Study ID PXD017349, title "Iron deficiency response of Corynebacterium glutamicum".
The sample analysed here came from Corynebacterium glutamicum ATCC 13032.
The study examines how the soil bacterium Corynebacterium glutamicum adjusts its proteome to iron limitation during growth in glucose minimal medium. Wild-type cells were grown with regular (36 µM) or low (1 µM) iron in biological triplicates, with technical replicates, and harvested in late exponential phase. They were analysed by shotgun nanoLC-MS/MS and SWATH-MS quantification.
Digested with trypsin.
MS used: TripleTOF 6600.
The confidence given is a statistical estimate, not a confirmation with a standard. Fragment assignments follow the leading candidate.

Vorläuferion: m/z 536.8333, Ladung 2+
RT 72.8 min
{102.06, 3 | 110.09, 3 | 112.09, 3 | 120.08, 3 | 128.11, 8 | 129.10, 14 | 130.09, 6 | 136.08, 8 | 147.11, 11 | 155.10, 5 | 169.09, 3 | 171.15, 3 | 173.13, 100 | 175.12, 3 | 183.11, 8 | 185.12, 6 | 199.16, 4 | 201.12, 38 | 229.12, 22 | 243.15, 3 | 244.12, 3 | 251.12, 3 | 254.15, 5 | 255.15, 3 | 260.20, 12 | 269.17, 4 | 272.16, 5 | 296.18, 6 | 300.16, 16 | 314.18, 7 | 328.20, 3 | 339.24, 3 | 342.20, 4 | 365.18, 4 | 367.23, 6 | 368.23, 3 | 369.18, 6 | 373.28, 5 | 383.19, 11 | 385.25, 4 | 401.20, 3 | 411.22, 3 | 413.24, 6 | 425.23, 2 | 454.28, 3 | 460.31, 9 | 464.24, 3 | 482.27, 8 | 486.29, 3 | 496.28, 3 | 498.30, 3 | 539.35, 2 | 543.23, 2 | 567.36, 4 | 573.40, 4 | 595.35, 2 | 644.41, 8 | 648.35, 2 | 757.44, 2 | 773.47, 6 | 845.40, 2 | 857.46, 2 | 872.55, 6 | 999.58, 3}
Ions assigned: y1 at 147.11; y2 at 260.20; y3 at 373.28; y4 at 460.31; y5 at 573.40; y7 at 773.47; y8 at 872.55; b2 at 201.12; y1-H2O at 129.10; y1-NH3 at 130.09; b4-H2O at 411.22; b5-H2O at 482.27; b6-H2O at 595.35; a2 at 173.13; internal VE at 229.12; internal ALS-H2O at 254.15; internal ALS at 272.16; internal VEA at 300.16; internal ALSI at 385.25; internal VEAL at 413.24
Candidates:
1. TVVEALSILK, 0.99
Formula: C49H89N11O15; Precursor mass error: -1.8 ppm; Cleavages seen: 7 of 9; From protein: Large ribosomal subunit protein uL22 (rplV, Q8NT02); Residues: 33-42; Species: Corynebacterium glutamicum; Residues whose order the peaks leave open: T1-V2, E4-A5